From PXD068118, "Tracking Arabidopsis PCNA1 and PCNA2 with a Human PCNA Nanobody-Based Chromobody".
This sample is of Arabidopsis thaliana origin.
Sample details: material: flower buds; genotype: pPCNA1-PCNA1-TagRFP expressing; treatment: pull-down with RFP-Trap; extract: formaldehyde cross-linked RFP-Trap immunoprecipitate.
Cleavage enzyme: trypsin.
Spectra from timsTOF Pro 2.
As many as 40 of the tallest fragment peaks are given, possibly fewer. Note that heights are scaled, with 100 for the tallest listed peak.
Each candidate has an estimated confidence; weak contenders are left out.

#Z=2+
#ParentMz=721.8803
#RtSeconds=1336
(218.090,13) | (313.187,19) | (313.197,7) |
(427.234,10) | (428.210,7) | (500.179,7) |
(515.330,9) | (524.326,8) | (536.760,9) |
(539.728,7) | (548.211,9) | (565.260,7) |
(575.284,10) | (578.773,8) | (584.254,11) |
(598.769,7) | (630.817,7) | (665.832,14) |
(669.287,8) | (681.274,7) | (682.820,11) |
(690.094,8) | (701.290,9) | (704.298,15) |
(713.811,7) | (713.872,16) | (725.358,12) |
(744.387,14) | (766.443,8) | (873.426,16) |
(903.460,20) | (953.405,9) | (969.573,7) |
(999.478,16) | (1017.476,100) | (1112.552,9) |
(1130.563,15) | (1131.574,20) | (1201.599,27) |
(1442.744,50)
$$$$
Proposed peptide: IQAIGSEAEVNPSK (90%)
Elemental formula: C61H103N17O23 | Theoretical neutral mass: 1441.7413 Da | Mass error: +3.3 ppm | Cleavages seen: 6 of 13 | Order taken from the database: I1-Q2, G5-S6, A8-N11, P12-K14
Explained peaks: 313.187 = b3, 428.210 = y4-NH3, 744.387 = y7, 873.426 = y8, 999.478 = y10-H2O, 1017.476 = y10, 1112.552 = b11, 1130.563 = y11, 1131.574 = y11 13C, 1201.599 = y12, 1442.744 = p